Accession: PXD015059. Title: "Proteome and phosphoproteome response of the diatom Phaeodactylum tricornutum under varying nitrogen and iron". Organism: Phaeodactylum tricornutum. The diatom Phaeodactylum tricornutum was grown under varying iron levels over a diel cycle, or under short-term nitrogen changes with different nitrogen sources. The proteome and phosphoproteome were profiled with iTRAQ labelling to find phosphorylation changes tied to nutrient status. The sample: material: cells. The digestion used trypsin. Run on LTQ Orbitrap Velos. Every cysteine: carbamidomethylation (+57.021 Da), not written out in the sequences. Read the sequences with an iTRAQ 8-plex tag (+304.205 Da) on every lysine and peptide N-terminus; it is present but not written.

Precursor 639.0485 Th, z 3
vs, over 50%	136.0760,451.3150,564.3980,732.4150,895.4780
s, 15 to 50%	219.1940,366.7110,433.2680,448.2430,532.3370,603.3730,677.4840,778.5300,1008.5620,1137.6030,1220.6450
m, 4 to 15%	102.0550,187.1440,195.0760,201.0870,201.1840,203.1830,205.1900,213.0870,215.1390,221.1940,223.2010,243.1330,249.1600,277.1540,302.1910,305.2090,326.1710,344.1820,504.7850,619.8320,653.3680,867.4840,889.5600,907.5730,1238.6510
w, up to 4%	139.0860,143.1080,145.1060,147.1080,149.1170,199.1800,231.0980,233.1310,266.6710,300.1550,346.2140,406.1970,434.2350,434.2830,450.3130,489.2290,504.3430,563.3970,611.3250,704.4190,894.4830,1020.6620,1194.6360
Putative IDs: {"QVAEYLETLLK": "very strong"}
Calculated mass: 1914.1287 Da; Precursor error: -2.6 ppm; Bond coverage: 10 of 10; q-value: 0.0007; Protein match: Heat shock protein Hsp90 (HSP90, B7GEF7); Protein's organism: Phaeodactylum tricornutum
Peak assignments: {"732.4150": "b_4", "451.3150": "y_1", "564.3980": "y_2", "895.4780": "b_5", "136.0760": "immonium Y", "433.2680": "b_1", "532.3370": "b_2", "1008.5620": "b_6", "1220.6450": "b_8-H2O", "603.3730": "b_3", "677.4840": "y_3", "778.5300": "y_4", "1137.6030": "b_7", "907.5730": "y_5", "326.1710": "internal LET-H2O", "102.0550": "immonium E", "213.0870": "internal ET-H2O", "187.1440": "internal TL-CO", "305.2090": "intact tag", "1238.6510": "b_8", "243.1330": "internal LE", "215.1390": "internal TL", "867.4840": "a_5", "249.1600": "internal YL-CO", "889.5600": "y_5-H2O", "201.0870": "internal AE", "277.1540": "internal YL", "344.1820": "internal LET", "406.1970": "internal EYL", "231.0980": "internal ET", "1020.6620": "y_6", "704.4190": "a_4", "504.3430": "a_2", "300.1550": "internal VAE"}